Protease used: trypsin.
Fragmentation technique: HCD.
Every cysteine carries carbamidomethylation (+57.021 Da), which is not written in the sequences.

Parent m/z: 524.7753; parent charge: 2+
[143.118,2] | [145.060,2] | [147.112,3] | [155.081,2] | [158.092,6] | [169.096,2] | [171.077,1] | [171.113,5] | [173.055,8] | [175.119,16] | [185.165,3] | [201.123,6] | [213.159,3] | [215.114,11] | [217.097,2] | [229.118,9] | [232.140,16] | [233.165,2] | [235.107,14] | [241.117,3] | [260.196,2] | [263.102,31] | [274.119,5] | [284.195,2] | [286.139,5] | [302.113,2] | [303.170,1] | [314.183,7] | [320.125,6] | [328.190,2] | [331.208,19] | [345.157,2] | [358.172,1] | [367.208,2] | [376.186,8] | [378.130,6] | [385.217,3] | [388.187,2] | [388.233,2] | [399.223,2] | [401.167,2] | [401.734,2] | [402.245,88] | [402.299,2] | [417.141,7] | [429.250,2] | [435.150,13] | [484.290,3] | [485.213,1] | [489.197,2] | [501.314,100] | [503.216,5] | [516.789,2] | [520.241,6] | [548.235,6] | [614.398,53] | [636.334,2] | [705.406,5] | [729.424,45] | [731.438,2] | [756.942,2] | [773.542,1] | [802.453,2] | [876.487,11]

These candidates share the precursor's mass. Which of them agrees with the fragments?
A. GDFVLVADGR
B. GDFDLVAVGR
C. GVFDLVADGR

Option: B; peptide: GDFDLVAVGR. Compare the matched b and y ions: 6 for A, 12 for B and 2 for C.

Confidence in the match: 99%
Fragment annotation: 501.314 y5, 402.245 y4, 614.398 y6, 729.424 y7, 263.102 DF internal, 331.208 y3, 175.119 y1, 232.140 y2, 235.107 DF-CO internal, 435.150 b4, 876.487 y8, 215.114 y2-NH3, 229.118 DL internal, 376.186 FDL internal, 173.055 b2, 314.183 y3-NH3, 417.141 b4-H2O, 378.130 DFD internal, 520.241 a5, 158.092 y1-NH3, 320.125 b3, 201.123 DL-CO internal, 548.235 b5, 171.113 VA internal, 185.165 LV-CO internal, 484.290 y5-NH3, 385.217 y4-NH3, 213.159 LV internal, 145.060 a2, 143.118 VA-CO internal, 302.113 b3-H2O, 284.195 LVA internal, 399.223 DLVA internal